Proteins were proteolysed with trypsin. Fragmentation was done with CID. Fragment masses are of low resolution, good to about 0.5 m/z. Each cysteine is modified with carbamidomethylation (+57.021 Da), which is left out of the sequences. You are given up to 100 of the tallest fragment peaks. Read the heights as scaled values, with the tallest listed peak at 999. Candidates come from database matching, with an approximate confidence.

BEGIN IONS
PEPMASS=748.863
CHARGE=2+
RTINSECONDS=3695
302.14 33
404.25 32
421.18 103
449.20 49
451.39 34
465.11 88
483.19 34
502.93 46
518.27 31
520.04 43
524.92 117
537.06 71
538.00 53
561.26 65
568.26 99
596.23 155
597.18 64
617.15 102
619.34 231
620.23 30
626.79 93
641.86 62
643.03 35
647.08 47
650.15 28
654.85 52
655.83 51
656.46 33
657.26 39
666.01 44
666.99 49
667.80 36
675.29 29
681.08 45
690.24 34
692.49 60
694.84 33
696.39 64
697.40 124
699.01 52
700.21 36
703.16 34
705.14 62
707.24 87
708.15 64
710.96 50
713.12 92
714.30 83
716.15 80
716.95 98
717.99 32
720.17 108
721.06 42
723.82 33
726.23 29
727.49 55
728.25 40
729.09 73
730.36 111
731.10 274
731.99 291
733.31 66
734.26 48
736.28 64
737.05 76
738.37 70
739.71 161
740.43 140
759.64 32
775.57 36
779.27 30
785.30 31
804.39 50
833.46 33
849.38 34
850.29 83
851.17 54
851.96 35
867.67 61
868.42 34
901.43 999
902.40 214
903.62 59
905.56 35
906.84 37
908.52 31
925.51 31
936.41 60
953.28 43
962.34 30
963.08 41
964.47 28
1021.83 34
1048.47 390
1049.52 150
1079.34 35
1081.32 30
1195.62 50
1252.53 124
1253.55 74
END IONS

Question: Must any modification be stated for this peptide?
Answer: No.

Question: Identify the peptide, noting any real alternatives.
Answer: LMGFFPNESEVAR (99%)

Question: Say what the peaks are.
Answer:
| m/z | ion |
|---|---|
| 302.14 | b3 |
| 421.18 | a4 |
| 449.20 | b4 |
| 524.92 | y9^2+ |
| 561.26 | y5 |
| 568.26 | a5 |
| 596.23 | b5 |
| 597.18 | b5 M+1 |
| 626.79 | y11^2+ |
| 675.29 | b6-H2O |
| 690.24 | y6 |
| 739.71 | parent-H2O^2+ |
| 804.39 | y7 |
| 901.43 | y8 |
| 902.40 | y8 M+1 |
| 936.41 | b8 |
| 1048.47 | y9 |
| 1049.52 | y9 M+1 |
| 1195.62 | y10 |
| 1252.53 | y11 |
| 1253.55 | y11 M+1 |

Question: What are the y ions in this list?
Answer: y5, y6, y7, y8, y9, y10 and y11.